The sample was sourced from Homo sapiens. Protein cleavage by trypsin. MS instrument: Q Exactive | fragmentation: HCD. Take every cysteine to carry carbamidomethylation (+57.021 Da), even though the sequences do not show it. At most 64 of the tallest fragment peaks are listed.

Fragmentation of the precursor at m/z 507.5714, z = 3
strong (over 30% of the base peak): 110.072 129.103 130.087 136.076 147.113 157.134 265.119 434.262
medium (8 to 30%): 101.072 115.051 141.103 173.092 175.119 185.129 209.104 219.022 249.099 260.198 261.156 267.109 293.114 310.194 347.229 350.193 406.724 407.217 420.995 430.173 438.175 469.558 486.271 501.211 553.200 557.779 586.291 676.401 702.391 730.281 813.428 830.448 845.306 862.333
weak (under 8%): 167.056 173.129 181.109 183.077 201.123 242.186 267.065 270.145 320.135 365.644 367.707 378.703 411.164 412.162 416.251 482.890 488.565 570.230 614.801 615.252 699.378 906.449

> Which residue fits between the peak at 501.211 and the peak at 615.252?
A gap of 114.041 fits asparagine (N), residue mass 114.043.

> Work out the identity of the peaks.
147.113 (y1), 260.198 (y2), 347.229 (y3), 434.262 (y4), 676.401 (y5), 906.449 (y7), 614.801 (y10++), 293.114 (b2), 430.173 (b3), 501.211 (b4), 615.252 (b5), 730.281 (b6), 365.644 (b6++), 845.306 (b7), 129.103 (y1-H2O), 130.087 (y1-NH3), 242.186 (y2-H2O), 416.251 (y4-H2O), 412.162 (b3-H2O), 265.119 (a2), 173.129 (internal SL-CO), 181.109 (internal HA-CO), 201.123 (internal SL), 209.104 (internal HA), 249.099 (internal EH-H2O), 267.109 (internal EH), 438.175 (internal HAND), 110.072 (imm(H)), 136.076 (imm(Y))

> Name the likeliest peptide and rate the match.
YEHANDDK(+114.04)SSLK [0.99]

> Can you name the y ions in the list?
y1, y2, y3, y4, y5, y7 and y10.

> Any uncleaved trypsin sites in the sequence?
Missed cleavages: none.

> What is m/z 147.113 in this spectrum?
m/z 147.113 = y1; the last residue (K), charge 1+.

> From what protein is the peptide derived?
Pyridoxal-dependent decarboxylase domain-containing protein 1 (PDXDC1, Q6P996), residues 525 to 536.